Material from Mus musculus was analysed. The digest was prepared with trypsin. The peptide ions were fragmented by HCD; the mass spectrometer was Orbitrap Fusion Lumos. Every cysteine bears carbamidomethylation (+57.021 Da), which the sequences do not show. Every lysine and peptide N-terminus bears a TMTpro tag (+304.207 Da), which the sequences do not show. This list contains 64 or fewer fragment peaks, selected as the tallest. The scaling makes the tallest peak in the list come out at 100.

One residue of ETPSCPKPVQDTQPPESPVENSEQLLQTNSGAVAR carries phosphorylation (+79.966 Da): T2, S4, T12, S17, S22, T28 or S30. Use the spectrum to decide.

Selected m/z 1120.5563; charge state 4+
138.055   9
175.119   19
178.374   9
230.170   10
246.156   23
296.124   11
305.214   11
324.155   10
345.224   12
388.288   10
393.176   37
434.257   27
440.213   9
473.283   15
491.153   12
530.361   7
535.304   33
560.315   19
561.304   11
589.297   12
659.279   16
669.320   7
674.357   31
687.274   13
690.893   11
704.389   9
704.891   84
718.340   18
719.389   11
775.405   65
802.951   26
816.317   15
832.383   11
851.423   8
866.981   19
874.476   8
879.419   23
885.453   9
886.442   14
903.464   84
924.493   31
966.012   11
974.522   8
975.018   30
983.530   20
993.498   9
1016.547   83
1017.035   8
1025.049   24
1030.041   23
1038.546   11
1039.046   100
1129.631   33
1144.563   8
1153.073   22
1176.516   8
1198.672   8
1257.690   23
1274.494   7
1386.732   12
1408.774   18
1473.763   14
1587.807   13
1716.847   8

b12++ at 975.018 and b13++ at 1039.046: consistent with S17, not with T12. y14+ at 1473.763, y15+ at 1587.807 and y16+ at 1716.847 will fit S17 but will not fit S22. S17 accounts for y8+ at 775.405, y9+ at 903.464 and y10+ at 1016.547, which T28 cannot do. The residue carrying it is S17: ETPSCPKPVQDTQPPES(+79.97)PVENSEQLLQTNSGAVAR.

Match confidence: 98%
Annotation:
  175.119 y1+
  246.156 y2+
  345.224 y3+
  473.283 y5+
  560.315 y6+
  674.357 y7+
  775.405 y8+
  903.464 y9+
  1016.547 y10+
  1129.631 y11+
  1257.690 y12+
  1386.732 y13+
  1473.763 y14+
  1587.807 y15+
  1716.847 y16+
  434.257 b1+
  535.304 b2+
  719.389 b4+
  879.419 b5+
  1408.774 b7+
  704.891 b7++
  802.951 b9++
  866.981 b10++
  924.493 b11++
  975.018 b12++
  1039.046 b13++
  885.453 y9-H2O+
  886.442 y9-NH3+
  1153.073 y22-H3PO4++
  966.012 b12-H2O++
  1030.041 b13-H2O++
  851.423 a5+
  324.155 internal PPE
  440.213 internal PVQD
  491.153 internal PPES(+79.97)
  530.361 internal PK
  669.320 internal PVQDTQ
  687.274 internal PPES(+79.97)PV
  874.476 internal PSCPK
  305.214 cleaved tag